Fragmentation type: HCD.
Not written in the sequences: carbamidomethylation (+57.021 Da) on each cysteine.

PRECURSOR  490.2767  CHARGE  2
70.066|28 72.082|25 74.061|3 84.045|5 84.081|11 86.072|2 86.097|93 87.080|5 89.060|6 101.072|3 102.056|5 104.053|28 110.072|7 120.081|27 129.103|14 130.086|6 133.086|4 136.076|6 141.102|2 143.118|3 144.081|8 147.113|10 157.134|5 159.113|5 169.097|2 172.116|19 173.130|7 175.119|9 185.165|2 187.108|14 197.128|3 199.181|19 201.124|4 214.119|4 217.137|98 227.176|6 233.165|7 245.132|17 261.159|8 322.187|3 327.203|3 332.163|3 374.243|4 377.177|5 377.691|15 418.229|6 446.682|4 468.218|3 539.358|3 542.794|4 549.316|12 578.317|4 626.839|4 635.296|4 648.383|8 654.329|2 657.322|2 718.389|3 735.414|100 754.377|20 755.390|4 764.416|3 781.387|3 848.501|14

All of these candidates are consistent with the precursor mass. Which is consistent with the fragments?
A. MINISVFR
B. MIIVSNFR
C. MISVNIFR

C (MISVNIFR). Count of matched b and y ions: 5 for A, 5 for B and 8 for C.

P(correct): 0.98
Marked peaks: 175.119 [y1+], 322.187 [y2+], 549.316 [y4+], 648.383 [y5+], 735.414 [y6+], 848.501 [y7+], 245.132 [b2+], 332.163 [b3+], 718.389 [y6-NH3+], 217.137 [a2+], 159.113 [internal-SV-CO], 169.097 [internal-SV-H2O], 173.130 [internal-IS-CO], 187.108 [internal-SV], 201.124 [internal-IS], 214.119 [internal-VN], 233.165 [internal-IF-CO], 261.159 [internal-IF], 327.203 [internal-VNI], 72.082 [imm. V], 86.097 [imm. L/I], 104.053 [imm. M], 120.081 [imm. F]